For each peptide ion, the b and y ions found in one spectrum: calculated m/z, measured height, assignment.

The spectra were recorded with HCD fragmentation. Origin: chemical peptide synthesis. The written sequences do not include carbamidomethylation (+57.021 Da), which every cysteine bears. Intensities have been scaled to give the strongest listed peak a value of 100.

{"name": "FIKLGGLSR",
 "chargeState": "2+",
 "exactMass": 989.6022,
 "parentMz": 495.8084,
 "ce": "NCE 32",
 "mzs": [175.119, 261.160, 262.151, 365.732, 375.235, 389.255, 422.274, 432.257, 489.278, 502.339, 602.362, 730.457, 843.541],
 "intensities": [7, 11, 2, 72, 1, 3, 9, 7, 85, 12, 100, 82, 3],
 "annotation": ["y1", "b2", "y2", "y7²⁺", "y3", "b3", "y8²⁺", "y4", "y5", "b4", "y6", "y7", "y8"]}

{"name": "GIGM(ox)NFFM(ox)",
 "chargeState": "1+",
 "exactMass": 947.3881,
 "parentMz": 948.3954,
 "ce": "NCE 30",
 "mzs": [166.053, 228.134, 313.122, 375.170, 460.190, 489.213, 574.233, 636.281, 778.290],
 "intensities": [46, 27, 100, 29, 34, 12, 29, 30, 15],
 "annotation": ["y1", "b3", "y2", "b4", "y3", "b5", "y4", "b6", "y6"]}

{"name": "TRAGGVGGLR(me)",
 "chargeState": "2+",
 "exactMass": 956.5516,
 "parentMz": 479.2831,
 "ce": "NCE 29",
 "mzs": [189.135, 258.156, 328.677, 329.193, 359.240, 385.219, 386.215, 416.262, 428.759, 515.330, 542.305, 572.352, 599.326, 629.373, 656.347, 700.410, 769.432],
 "intensities": [58, 21, 2, 4, 2, 5, 1, 19, 12, 5, 3, 8, 5, 34, 27, 100, 43],
 "annotation": ["y1", "b2", "b8²⁺", "b3", "y3", "b9²⁺", "b4", "y4", "y9²⁺", "y5", "b6", "y6", "b7", "y7", "b8", "y8", "b9"]}

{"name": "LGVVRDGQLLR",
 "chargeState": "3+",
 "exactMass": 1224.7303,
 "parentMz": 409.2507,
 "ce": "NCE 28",
 "mzs": [171.113, 175.119, 401.287, 429.251, 478.785, 528.320, 556.830, 586.367, 825.458],
 "intensities": [4, 3, 1, 2, 16, 21, 100, 2, 1],
 "annotation": ["b2", "y1", "y3", "y7²⁺", "y8²⁺", "y9²⁺", "y10²⁺", "y5", "b8"]}

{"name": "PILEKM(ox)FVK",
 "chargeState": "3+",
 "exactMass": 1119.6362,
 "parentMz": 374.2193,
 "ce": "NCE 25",
 "mzs": [147.113, 197.128, 211.144, 246.181, 270.646, 291.186, 324.228, 334.694, 364.704, 393.250, 399.215, 438.238, 453.271, 455.757, 487.773, 512.299, 540.285, 581.366, 668.380, 728.401, 797.423, 875.470, 910.507],
 "intensities": [44, 2, 43, 14, 4, 1, 15, 9, 3, 22, 12, 12, 15, 100, 2, 62, 20, 11, 22, 1, 24, 2, 6],
 "annotation": ["y1", "y3²⁺", "b2", "y2", "y4²⁺", "b5²⁺", "b3", "y5²⁺", "b6²⁺", "y3", "y6²⁺", "b7²⁺", "b4", "y7²⁺", "b8²⁺", "y8²⁺", "y4", "b5", "y5", "b6", "y6", "b7", "y7"]}

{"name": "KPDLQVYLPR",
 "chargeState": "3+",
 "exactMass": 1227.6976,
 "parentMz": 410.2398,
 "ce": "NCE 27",
 "mzs": [136.589, 175.119, 193.132, 226.155, 272.172, 274.663, 291.666, 341.182, 385.256, 454.266, 548.319, 582.325, 647.388, 681.393, 844.456],
 "intensities": [1, 13, 1, 5, 56, 5, 8, 7, 49, 20, 100, 48, 29, 28, 5],
 "annotation": ["y2²⁺", "y1", "y3²⁺", "b2", "y2", "y4²⁺", "b5²⁺", "b3", "y3", "b4", "y4", "b5", "y5", "b6", "b7"]}

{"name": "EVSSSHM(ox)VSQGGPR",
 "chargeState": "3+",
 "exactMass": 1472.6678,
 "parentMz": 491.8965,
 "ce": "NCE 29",
 "mzs": [229.118, 329.193, 386.215, 492.738, 514.273, 536.254, 579.770, 601.305, 623.286, 672.820, 700.374, 847.409],
 "intensities": [11, 7, 47, 16, 42, 17, 23, 33, 100, 6, 11, 9],
 "annotation": ["b2", "y3", "y4", "y9²⁺", "y5", "y10²⁺", "y11²⁺", "y6", "y12²⁺", "y13²⁺", "y7", "y8"]}

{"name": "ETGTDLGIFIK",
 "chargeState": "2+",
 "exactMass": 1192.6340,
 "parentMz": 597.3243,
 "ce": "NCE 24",
 "mzs": [147.113, 231.098, 260.197, 288.119, 389.167, 407.265, 453.768, 482.279, 504.194, 520.349, 532.803, 577.371, 617.278, 690.455, 787.383, 805.482, 906.529, 934.452, 963.551, 1064.599],
 "intensities": [34, 22, 16, 2, 3, 55, 5, 5, 1, 9, 11, 100, 2, 50, 3, 61, 11, 1, 67, 4],
 "annotation": ["y1", "b2", "y2", "b3", "b4", "y3", "y8²⁺", "y9²⁺", "b5", "y4", "y10²⁺", "y5", "b6", "y6", "b8", "y7", "y8", "b9", "y9", "y10"]}

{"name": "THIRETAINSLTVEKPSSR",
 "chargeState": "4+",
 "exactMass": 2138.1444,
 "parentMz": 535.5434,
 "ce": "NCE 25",
 "mzs": [223.622, 239.114, 287.669, 352.198, 369.698, 401.725, 405.217, 444.249, 446.236, 446.577, 452.248, 461.759, 508.790, 518.780, 552.306, 562.296, 574.331, 596.659, 609.328, 618.838, 634.353, 665.870, 669.362, 701.388, 703.373, 783.418, 802.442, 809.426, 903.489, 922.510],
 "intensities": [6, 30, 3, 6, 12, 9, 24, 3, 67, 6, 15, 18, 9, 18, 12, 24, 12, 12, 58, 6, 100, 15, 24, 9, 18, 12, 6, 18, 9, 6],
 "annotation": ["y4²⁺", "b2", "y5²⁺", "b3", "b6²⁺", "y7²⁺", "b7²⁺", "y12³⁺", "y4", "b12³⁺", "y8²⁺", "b8²⁺", "y9²⁺", "b9²⁺", "y10²⁺", "b10²⁺", "y5", "y16³⁺", "y11²⁺", "b11²⁺", "y17³⁺", "y12²⁺", "b12²⁺", "y13²⁺", "y6", "b14²⁺", "y7", "b7", "y8", "b8"]}

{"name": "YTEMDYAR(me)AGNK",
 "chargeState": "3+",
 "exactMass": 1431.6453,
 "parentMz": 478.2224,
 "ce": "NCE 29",
 "mzs": [147.113, 261.156, 265.118, 318.177, 389.214, 394.161, 397.219, 454.733, 520.253, 559.331, 584.774, 630.368, 635.298, 793.432, 908.458, 1039.499, 1168.542],
 "intensities": [11, 5, 18, 2, 6, 2, 28, 24, 60, 9, 86, 16, 100, 28, 41, 24, 2],
 "annotation": ["y1", "y2", "b2", "y3", "y4", "b3", "y7²⁺", "y8²⁺", "y9²⁺", "y5", "y10²⁺", "y6", "y11²⁺", "y7", "y8", "y9", "y10"]}

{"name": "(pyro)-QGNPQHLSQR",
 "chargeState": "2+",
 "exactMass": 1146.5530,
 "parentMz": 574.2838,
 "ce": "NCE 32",
 "mzs": [169.061, 175.119, 283.104, 303.178, 320.680, 380.156, 384.709, 390.210, 433.236, 490.257, 503.294, 508.215, 640.353, 645.274, 758.358, 768.411, 845.390, 865.464, 973.449],
 "intensities": [2, 18, 26, 10, 15, 13, 2, 69, 100, 6, 64, 6, 90, 31, 15, 16, 4, 11, 4],
 "annotation": ["b2", "y1", "b3", "y2", "y5²⁺", "b4", "y6²⁺", "y3", "y7²⁺", "y8²⁺", "y4", "b5", "y5", "b6", "b7", "y6", "b8", "y7", "b9"]}

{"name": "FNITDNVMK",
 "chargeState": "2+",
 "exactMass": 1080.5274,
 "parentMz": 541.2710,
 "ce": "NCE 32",
 "mzs": [147.113, 262.119, 278.153, 375.203, 377.222, 410.715, 491.265, 606.292, 707.339, 804.389, 820.423, 934.466],
 "intensities": [22, 100, 24, 4, 7, 1, 15, 34, 90, 2, 64, 23],
 "annotation": ["y1", "b2", "y2", "b3", "y3", "y7²⁺", "y4", "y5", "y6", "b7", "y7", "y8"]}

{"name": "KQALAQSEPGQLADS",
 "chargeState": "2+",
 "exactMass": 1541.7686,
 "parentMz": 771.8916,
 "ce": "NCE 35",
 "mzs": [106.050, 221.077, 257.161, 292.114, 328.198, 405.198, 441.282, 505.767, 512.319, 533.257, 569.796, 626.338, 640.378, 687.331, 727.410, 856.452, 1010.527, 1138.585, 1251.669],
 "intensities": [7, 31, 10, 7, 14, 8, 24, 3, 23, 2, 8, 13, 27, 52, 13, 100, 13, 32, 3],
 "annotation": ["y1", "y2", "b2", "y3", "b3", "y4", "b4", "b10²⁺", "b5", "y5", "b11²⁺", "b12²⁺", "b6", "y7", "b7", "b8", "b10", "b11", "b12"]}